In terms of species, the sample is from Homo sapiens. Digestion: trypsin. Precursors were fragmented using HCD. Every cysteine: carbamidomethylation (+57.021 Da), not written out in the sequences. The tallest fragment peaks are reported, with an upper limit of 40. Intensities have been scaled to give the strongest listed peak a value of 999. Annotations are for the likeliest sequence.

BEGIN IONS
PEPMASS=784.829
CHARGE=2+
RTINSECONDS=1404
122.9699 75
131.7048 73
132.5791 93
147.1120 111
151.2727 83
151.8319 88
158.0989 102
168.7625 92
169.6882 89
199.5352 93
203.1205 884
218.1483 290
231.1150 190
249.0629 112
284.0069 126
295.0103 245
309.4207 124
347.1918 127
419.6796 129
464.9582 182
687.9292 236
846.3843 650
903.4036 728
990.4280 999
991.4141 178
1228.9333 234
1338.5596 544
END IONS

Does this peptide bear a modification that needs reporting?
Yes - oxidation on M5.

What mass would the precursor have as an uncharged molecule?
The calculation (m/z − 1.00728) × 2 returns 1567.643 Da.

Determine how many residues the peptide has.
15 residues in total.

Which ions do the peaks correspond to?
147.1120 y1 +K | 218.1483 y2 +A | 347.1918 y3 +E | 846.3843 y8 | 903.4036 y9 +G | 990.4280 y10 +S | 1338.5596 y13 +SNM(+15.99) | 231.1150 b2 +MV | 203.1205 a2

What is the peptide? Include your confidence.
MVSNM(+15.99)SGPSGEEEAK
Est. probability: 0.99

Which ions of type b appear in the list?
b2.

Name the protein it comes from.
Protein chibby homolog 2 (CBY2, Q8NA61), residues 330 to 344.

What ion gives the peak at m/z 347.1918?
That's y3 at m/z 347.1918, in other words the last 3 residues (EAK), charge 1+.

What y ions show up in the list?
y1, y2, y3, y8, y9, y10 and y13.